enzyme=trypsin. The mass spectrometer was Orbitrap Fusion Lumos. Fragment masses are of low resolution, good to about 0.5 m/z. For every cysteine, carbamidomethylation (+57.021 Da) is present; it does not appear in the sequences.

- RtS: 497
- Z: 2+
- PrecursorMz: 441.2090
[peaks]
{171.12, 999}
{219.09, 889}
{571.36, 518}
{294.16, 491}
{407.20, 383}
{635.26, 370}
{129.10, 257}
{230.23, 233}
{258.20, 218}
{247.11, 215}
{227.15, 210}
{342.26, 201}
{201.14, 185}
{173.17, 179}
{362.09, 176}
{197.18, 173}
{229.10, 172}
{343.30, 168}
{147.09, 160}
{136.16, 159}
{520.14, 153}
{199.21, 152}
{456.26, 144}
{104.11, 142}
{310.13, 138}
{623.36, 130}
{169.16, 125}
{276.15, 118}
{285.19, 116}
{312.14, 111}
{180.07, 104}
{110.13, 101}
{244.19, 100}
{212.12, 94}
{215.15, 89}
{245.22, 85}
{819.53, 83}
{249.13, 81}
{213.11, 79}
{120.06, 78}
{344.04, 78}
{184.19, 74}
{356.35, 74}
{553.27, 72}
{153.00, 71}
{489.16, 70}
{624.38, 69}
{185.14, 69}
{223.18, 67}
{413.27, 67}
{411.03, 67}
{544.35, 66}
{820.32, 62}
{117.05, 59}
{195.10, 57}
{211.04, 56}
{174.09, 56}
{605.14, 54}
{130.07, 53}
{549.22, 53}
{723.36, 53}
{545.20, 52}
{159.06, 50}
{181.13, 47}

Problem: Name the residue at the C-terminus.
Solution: Lysine, K.

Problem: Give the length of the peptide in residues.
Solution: 7 residues in total.

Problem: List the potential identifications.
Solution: DMDIIM(+15.99)K, probability 99%

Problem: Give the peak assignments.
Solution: 219.09 a(2)+; 294.16 y(2)+; 407.20 y(3)+; 635.26 y(5)+; 129.10 y(1)-H2O+; 247.11 b(2)+; 362.09 b(3)+; 229.10 b(2)-H2O+; 147.09 y(1)+; 104.11 immonium M; 276.15 y(2)-H2O+; 344.04 b(3)-H2O+

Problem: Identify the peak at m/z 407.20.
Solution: The signal at m/z 407.20 corresponds to y(3)+, namely the last 3 residues (IMK), charge 1+.

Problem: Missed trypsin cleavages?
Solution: Missed sites: 0.

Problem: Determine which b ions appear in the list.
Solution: b2 and b3.